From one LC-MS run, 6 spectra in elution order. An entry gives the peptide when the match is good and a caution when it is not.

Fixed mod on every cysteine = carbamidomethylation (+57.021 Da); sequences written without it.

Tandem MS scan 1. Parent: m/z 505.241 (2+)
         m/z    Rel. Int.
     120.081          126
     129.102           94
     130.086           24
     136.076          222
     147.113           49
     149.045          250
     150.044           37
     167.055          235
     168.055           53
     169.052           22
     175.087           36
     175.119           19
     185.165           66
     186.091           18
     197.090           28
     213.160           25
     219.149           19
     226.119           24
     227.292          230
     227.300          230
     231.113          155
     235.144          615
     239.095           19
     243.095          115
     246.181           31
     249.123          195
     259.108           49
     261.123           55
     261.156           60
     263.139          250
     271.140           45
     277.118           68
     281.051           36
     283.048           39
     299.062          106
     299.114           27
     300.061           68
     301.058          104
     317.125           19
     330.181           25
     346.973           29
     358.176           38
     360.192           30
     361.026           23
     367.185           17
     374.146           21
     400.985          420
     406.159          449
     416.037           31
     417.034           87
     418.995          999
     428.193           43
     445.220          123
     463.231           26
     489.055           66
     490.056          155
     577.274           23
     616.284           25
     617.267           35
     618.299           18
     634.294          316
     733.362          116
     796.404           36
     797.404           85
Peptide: EFVGNW(ox)NK
ID confidence: 75%
Precursor neutral mass: 1008.467 Da
Fragment assignments: imm F = 120.08, y1-H2O = 129.10, y1-NH3 = 130.09, y1 = 147.11, a2 = 249.12, b2-H2O = 259.11, y2 = 261.16, b2 = 277.12, b3-H2O = 358.18, y6++ = 367.19, y3-H2O = 445.22, y3 = 463.23, y4 = 577.27, y5-NH3 = 617.27, y5 = 634.29, y6 = 733.36

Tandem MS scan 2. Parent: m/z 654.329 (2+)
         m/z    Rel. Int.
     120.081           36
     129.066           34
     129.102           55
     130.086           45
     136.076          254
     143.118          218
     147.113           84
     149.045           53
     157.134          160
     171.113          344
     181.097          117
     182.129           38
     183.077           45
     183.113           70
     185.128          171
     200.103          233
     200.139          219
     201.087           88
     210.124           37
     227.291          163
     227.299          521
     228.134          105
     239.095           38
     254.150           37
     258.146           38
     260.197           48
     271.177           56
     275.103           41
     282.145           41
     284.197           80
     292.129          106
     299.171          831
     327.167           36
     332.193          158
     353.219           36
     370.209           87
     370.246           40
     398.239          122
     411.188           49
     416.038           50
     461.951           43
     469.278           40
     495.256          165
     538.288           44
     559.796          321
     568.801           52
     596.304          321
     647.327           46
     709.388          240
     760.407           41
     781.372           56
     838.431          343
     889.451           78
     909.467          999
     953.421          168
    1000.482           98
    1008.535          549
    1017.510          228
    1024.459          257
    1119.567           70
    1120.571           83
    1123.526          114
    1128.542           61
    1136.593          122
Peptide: AIVAGDQN(deam)VEYK
ID confidence: 60%
Other contenders: AIVAGDQ(deam)NVEYK, 20%
These differ only in where the modification sits.
Protein: Four and a half LIM domains protein 1 (FHL1, Q13642)
Residues: 107-118
Precursor neutral mass: 1306.643 Da
Fragment assignments, taking the likeliest candidate: y1-H2O = 129.10, y1-NH3 = 130.09, imm Y = 136.08, y1 = 147.11, a2 = 157.13, b2 = 185.13, b3 = 284.20, y4 = 538.29, y6 = 781.37, y8 = 953.42, y9 = 1024.46, y10 = 1123.53

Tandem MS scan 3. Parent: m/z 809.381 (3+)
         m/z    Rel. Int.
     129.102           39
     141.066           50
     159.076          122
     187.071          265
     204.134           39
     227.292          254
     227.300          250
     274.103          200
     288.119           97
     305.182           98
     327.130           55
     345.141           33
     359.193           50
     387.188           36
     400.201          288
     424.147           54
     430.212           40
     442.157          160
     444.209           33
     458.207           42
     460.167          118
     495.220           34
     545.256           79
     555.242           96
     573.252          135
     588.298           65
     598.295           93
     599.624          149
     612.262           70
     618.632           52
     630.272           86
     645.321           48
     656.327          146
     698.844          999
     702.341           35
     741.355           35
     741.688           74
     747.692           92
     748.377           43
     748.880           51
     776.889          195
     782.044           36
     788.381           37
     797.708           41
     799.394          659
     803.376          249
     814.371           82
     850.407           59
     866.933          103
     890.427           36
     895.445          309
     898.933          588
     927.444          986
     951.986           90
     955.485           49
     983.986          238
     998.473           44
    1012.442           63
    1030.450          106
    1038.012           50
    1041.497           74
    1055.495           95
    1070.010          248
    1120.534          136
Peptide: GETGDLGPM(ox)GVP(ox)GRDGVPGGPGETGK
ID confidence: 70%
Precursor neutral mass: 2425.121 Da
Fragment assignments: y1-H2O = 129.10, a2 = 159.08, b2 = 187.07, y2 = 204.13, internal-TGD = 274.10, b3 = 288.12, y3 = 305.18, b4-H2O = 327.13, b4 = 345.14, internal-TGDL = 387.19, y9++ = 400.20, b5-H2O = 442.16, b5 = 460.17, internal-PGGPGE = 495.22, a6 = 545.26, b6-H2O = 555.24, b6 = 573.25, y6 = 588.30, internal-P(ox)GRDGV = 598.30, b7-H2O = 612.26, b7 = 630.27, y7 = 645.32, y15++ = 698.84, y8 = 702.34, y16++ = 748.38, y16++ isotope = 748.88, y17++ = 776.89, y9 = 799.39, prec-H2O+++ = 803.38, b17++ = 814.37, y18++ = 850.41, y19-CH4SO++ = 866.93, y19-NH3++ = 890.43, y20-CH4SO++ = 895.45, y19++ = 898.93, y20++ = 927.44, y21-CH4SO++ = 951.99, y11 = 955.49, y21++ = 983.99, b11-H2O = 1012.44, b11 = 1030.45, y23-CH4SO++ = 1038.01, y22++ = 1041.50, y23++ = 1070.01, y24++ = 1120.53

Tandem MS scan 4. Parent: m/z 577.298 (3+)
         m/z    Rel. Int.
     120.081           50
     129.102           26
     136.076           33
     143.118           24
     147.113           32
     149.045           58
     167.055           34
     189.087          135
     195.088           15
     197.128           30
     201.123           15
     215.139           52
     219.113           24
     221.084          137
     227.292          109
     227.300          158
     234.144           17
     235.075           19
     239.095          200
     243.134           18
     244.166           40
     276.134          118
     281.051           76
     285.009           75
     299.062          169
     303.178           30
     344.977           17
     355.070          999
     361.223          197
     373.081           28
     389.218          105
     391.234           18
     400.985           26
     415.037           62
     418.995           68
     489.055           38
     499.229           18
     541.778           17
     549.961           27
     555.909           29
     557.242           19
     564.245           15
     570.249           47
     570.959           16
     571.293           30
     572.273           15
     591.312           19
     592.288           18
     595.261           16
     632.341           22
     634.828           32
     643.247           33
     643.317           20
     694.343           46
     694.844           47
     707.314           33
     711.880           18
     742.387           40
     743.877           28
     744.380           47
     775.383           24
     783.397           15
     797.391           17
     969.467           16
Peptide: ELVGREM(ox)GVDVHFPK isolated at M+1
ID confidence: 80%
Precursor neutral mass: 1728.872 Da (M+1 peak)
Fragment assignments: imm F = 120.08, y1-H2O = 129.10, y1 = 147.11, a2 = 215.14, b2 = 243.13, y2 = 244.17, y3 = 391.23, prec-H2O+++ = 570.96, prec-NH3+++ = 571.29, b11-H2O++ = 592.29, y12++ = 694.34, y12++ isotope = 694.84, y13-CH4SO++ = 711.88, y6 = 742.39, y13++ = 743.88, y13++ isotope = 744.38

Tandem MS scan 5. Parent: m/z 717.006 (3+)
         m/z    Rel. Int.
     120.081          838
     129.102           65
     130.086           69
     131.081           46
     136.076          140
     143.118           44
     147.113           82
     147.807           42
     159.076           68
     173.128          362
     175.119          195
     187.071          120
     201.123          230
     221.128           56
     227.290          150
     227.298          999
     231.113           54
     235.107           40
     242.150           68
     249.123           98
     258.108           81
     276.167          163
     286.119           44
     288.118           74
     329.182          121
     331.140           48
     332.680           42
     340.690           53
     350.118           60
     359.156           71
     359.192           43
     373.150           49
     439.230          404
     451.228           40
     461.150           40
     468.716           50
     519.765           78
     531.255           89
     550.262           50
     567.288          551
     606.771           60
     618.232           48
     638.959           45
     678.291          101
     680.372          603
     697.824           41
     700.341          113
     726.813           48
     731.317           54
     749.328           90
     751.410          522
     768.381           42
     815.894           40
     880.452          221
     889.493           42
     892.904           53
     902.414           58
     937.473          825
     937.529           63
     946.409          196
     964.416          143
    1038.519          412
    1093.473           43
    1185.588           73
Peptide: SLQW(ox)M(ox)AGGTFTGEALQYTR
ID confidence: 90%
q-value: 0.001
Protein: Collagen alpha-1(VI) chain (COL6A1, P12109)
Residues: 693-711
Precursor neutral mass: 2147.996 Da
Residues the ladder does not order: S1-L2, G7-T9
Fragment assignments: imm F = 120.08, internal-GT-CO = 131.08, imm Y = 136.08, internal-GT = 159.08, a2 = 173.13, y1 = 175.12, internal-GE = 187.07, b2 = 201.12, internal-TF-CO = 221.13, internal-TF-H2O = 231.11, internal-LQ = 242.15, internal-TF = 249.12, internal-GEA = 258.11, y2 = 276.17, internal-TGE = 288.12, b3 = 329.18, internal-QW(ox) = 331.14, y5++ = 340.69, internal-W(ox)M(ox) = 350.12, internal-TGEA = 359.16, y3 = 439.23, y9++ = 519.77, b4 = 531.26, y4-NH3 = 550.26, y4 = 567.29, b5 = 678.29, y5 = 680.37, b6-H2O = 731.32, b6 = 749.33, y6 = 751.41, y7 = 880.45, y8 = 937.47, b9-H2O = 946.41, b9 = 964.42, y9 = 1038.52, b10-H2O = 1093.47, y10 = 1185.59

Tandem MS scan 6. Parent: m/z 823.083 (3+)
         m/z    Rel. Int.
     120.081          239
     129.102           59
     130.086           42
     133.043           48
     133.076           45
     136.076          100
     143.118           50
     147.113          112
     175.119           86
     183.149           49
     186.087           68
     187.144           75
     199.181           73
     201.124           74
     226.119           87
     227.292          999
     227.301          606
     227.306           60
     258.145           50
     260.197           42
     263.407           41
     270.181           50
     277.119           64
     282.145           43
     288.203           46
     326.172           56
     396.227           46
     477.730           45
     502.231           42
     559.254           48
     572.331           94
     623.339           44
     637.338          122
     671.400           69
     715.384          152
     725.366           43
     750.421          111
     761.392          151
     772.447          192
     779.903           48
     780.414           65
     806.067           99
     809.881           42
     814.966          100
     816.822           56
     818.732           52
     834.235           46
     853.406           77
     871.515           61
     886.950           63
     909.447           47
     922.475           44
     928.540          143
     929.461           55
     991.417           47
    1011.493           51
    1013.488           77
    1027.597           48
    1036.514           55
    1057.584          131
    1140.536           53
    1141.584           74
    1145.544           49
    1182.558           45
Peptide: ANPLDNNGIEPGAFEGVTVFHIR
ID confidence: 99%
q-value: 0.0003
Protein: Asporin (ASPN, Q9BXN1)
Residues: 204-226
Precursor neutral mass: 2466.227 Da
Peptide ends: one end was not made by the enzyme
Residues the ladder does not order: A1-N2, P3-L4, D5-I9, P11-F14, F20-H21
Fragment assignments: imm F = 120.08, y1 = 175.12, b2 = 186.09, internal-PGA = 226.12, internal-GVT = 258.15, y2 = 288.20, internal-PLD = 326.17, b4 = 396.23, internal-PGAFE = 502.23, internal-PGAFEG = 559.25, y4 = 572.33, y5 = 671.40, y13++ = 715.38, y21+++ = 761.39, y6 = 772.45, y14++ = 779.90, y7 = 871.52, b9 = 909.45, y8 = 928.54, y19++ = 1036.51, y9 = 1057.58, y21++ = 1141.58

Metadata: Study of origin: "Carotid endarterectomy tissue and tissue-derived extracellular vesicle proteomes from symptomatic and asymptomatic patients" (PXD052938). The material is from Homo sapiens. Carotid endarterectomy specimens from symptomatic and asymptomatic patients were dissected into the maximally diseased plaque zone and adjacent marginal zones. Extracellular vesicles were isolated from each region and profiled by label-free proteomics alongside a subset of intact tissues. The aim is to see how the plaque vesicle proteome differs by symptom status and tissue region. The enzyme used for digestion was trypsin. The instrument was Orbitrap Exploris 480, and the fragmentation method was HCD.